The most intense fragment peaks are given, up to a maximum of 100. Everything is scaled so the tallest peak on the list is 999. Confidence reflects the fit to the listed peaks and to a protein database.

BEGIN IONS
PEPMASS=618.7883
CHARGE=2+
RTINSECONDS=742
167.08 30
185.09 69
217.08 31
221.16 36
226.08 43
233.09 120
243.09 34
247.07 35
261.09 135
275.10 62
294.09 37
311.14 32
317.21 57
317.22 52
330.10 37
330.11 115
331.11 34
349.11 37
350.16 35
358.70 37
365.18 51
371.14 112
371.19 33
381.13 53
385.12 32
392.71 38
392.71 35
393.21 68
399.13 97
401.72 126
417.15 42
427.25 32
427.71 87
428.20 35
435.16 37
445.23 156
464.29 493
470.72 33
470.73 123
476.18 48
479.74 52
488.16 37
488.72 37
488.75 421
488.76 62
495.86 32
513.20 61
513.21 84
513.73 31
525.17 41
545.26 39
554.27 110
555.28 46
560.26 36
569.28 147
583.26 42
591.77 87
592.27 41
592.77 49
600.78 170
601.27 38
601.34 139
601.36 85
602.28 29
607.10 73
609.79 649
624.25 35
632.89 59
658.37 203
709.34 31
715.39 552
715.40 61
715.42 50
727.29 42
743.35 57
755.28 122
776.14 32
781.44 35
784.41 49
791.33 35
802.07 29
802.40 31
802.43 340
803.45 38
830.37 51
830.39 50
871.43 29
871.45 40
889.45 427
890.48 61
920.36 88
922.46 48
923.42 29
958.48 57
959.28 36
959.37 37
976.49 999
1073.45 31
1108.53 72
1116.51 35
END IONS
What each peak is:
y3 +GLK: 317.22
y4 +F: 464.29
y5 +H: 601.34
y6 +G: 658.37
y7 +G: 715.39
y8 +S: 802.43
y8++: 401.72
y9 +S: 889.45
y9++: 445.23
y10 +S: 976.49
y10++: 488.75
y11++ +M: 554.27
b2 +EM: 261.09
b4 +SS: 435.16
b9: 920.36
y8-H2O: 784.41
y8-H2O++: 392.71
y9-H2O: 871.45
y10-H2O: 958.48
y10-H2O++: 479.74
y11-H2O++: 545.26
b3-H2O: 330.11
b4-H2O: 417.15
b8-H2O: 755.28
b10-H2O: 959.37
a2: 233.09
precursor-H2O++: 609.79
Likeliest peptide: EMSSSGGHFGLK 0.99
Modified residues: none | Formula: C52H81N15O18S | Calculated mass: 1235.5605 Da | Error: +1.3 ppm | Backbone bonds with an ion: 9 of 11 | Protein: Seminal vesicle secretory protein 5 (Svs5, P30933) | Position in protein: 88-99 | Taxon: Mus musculus

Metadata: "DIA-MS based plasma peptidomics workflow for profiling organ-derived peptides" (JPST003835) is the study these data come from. The sample was obtained from Mus musculus. Sample details: material: muscle; extract: endogenous peptide extract. These peptides were analyzed without prior protease digestion. Acquisition instrument: timsTOF HT.